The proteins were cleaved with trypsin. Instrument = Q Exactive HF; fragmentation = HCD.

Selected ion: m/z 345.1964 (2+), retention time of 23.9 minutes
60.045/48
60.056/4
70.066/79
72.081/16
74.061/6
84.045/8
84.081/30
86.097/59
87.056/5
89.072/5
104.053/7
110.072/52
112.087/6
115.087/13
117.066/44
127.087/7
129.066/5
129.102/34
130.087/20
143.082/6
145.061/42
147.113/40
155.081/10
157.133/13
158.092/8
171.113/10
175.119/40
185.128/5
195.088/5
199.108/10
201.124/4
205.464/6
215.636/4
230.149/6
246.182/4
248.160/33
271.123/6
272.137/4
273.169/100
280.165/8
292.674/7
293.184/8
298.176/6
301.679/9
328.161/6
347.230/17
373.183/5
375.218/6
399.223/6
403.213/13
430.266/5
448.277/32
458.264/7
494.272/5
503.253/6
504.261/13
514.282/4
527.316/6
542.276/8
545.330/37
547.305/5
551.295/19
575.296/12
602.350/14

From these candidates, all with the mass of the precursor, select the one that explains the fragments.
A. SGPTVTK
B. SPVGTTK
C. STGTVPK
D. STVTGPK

A = SGPTVTK. Series b and y, matched ions: 9 for A, 4 for B, 3 for C and 3 for D.

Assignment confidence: near certain, 99%
Explained peaks:
60.045 → a1
70.066 → imm(P)
72.081 → imm(V)
74.061 → imm(T)
84.081 → imm(K-NH3)
117.066 → a2
127.087 → int. GP-CO
129.102 → y1-H2O
130.087 → y1-NH3
145.061 → b2
147.113 → y1
155.081 → int. GP
171.113 → int. PT-CO
199.108 → int. PT
201.124 → int. TV
215.636 → y4-H2O++
230.149 → y2-H2O
248.160 → y2
273.169 → y5++
280.165 → int. PTV-H2O
292.674 → y6-H2O++
298.176 → int. PTV
301.679 → y6++
347.230 → y3
399.223 → int. PTVT
430.266 → y4-H2O
448.277 → y4
527.316 → y5-H2O
545.330 → y5
602.350 → y6